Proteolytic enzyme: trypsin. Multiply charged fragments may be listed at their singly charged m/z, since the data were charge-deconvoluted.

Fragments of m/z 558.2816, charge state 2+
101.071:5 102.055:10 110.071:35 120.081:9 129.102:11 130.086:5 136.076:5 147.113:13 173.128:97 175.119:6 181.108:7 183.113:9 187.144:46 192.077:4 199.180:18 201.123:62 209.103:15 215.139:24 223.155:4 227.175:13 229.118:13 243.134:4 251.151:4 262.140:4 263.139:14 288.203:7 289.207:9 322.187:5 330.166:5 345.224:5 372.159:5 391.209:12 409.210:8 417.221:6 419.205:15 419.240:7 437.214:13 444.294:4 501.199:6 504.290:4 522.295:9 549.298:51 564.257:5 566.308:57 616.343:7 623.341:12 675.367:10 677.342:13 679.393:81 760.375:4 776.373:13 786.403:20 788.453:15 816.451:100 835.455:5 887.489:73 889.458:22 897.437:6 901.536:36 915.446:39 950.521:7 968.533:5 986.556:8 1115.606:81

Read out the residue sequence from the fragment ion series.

The neutral mass of the precursor (m/z 558.2816, 2+) is 1114.549 Da.

y ladder as read from the C-terminus, with water plus a proton (19.018) as the base:
y1 147.113: +128.095 = K
y2 262.140: +115.027 = D
y3 409.210: +147.070 = F
y4 522.295: +113.085 = L/I
y5 623.341: +101.046 = T
y6 786.403: +163.062 = Y
y7 915.446: +129.043 = E
MH+ - last y ion: 200.11 = a mass that would fit L/I + S, or T + V

b ladder from the N-terminus, baseline proton = 1.007:
b2 201.123: +200.116 = a mass that would fit L/I + S, or T + V
b3 330.166: +129.043 = E

So far the sequence reads {200.116}EYTLFDK, with masses in place of the unread parts. L = Leu or Ile.

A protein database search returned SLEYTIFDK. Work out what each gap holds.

200.116 Da is SL, whose residues add up to 200.116.
Whole peptide: calculated 1114.555 Da, measured 1114.549.

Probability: 0.90
Peak assignments: imm(E) 102.055 | imm(F) 120.081 | y1-H2O 129.102 | y1-NH3 130.086 | imm(Y) 136.076 | y1 147.113 | a2 173.128 | b2-H2O 183.113 | b2 201.123 | y2 262.140 | b3 330.166 | y3 409.210 | y4 522.295 | y5 623.341 | y6 786.403 | y7-H2O 897.437 | y7 915.446